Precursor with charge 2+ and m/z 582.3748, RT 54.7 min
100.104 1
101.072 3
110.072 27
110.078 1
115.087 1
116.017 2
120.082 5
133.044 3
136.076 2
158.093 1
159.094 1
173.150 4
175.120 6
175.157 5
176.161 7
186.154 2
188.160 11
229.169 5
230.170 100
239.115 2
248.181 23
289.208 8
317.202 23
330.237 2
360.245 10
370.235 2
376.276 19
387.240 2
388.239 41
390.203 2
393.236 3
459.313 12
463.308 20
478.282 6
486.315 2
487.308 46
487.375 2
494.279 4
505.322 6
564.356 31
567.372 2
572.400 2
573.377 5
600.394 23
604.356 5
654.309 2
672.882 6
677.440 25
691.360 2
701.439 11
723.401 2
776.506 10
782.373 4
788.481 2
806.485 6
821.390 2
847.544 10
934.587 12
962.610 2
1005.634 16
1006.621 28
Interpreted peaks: 230.170 = tag ion | 289.208 = a1 | 317.202 = b1 | 360.245 = a2 | 376.276 = y1 | 388.239 = b2 | 459.313 = a3 | 463.308 = y2 | 487.308 = b3 | 564.356 = y3 | 572.400 = a4 | 600.394 = b4 | 677.440 = y4 | 701.439 = b5 | 776.506 = y5 | 847.544 = y6
Top candidate: (tmt)-SAVITSK(tmt), 0.99
Molecular formula: C46[13C]8H96N10[15N]2O15
Theoretical neutral mass: 1162.7327 Da
Cleavages seen: 6 of 6
Protein: Plasminogen (PLG, A0ABI7ZLQ3)
Residues: 676-682
Species: Felis catus
Neutral mass: 1162.735 Da
Residues the ladder does not order: none

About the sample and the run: Sample species: Felis catus. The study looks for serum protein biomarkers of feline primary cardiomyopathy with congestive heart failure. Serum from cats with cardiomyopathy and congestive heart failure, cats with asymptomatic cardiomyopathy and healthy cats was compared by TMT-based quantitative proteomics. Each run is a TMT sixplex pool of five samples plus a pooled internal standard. Recorded for this sample: material: serum. Cleaved with trypsin. Mass spectrometer: Q Exactive.